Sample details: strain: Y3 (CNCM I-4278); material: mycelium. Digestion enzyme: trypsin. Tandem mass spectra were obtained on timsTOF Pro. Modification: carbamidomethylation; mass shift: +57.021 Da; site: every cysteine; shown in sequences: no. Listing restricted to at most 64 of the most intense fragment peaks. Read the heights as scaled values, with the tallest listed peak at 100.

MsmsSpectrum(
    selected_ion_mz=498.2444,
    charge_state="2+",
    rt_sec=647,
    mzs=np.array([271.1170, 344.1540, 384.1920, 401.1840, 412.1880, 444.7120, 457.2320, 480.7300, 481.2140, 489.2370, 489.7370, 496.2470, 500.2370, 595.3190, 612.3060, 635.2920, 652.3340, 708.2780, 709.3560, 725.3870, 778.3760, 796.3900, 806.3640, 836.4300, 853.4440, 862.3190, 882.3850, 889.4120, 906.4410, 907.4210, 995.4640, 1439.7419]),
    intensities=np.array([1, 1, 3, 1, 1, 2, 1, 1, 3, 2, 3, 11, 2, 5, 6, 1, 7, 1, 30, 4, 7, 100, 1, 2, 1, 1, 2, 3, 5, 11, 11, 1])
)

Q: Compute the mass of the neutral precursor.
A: Taking the proton mass 1.00728 off the m/z and then multiplying by 2 gives 994.474 Da.

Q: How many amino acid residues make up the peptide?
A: The peptide has 10 residues.

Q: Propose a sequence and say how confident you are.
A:
1. AQSGGVSFSR, very high

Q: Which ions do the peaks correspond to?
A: b4 = 344.15; precursor-H2O²⁺ = 489.24; precursor-NH3²⁺ = 489.74; y4 = 496.25; b6 = 500.24; y5 = 595.32; y6 = 652.33; y7 = 709.36; y8-H2O = 778.38; y8 = 796.39; y9-H2O = 906.44; y9-NH3 = 907.42

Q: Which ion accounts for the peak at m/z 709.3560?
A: m/z 709.3560 is identified as y7, representing the last 7 residues (GGVSFSR), charge 1+.

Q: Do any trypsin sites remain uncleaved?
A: Missed cleavages: none.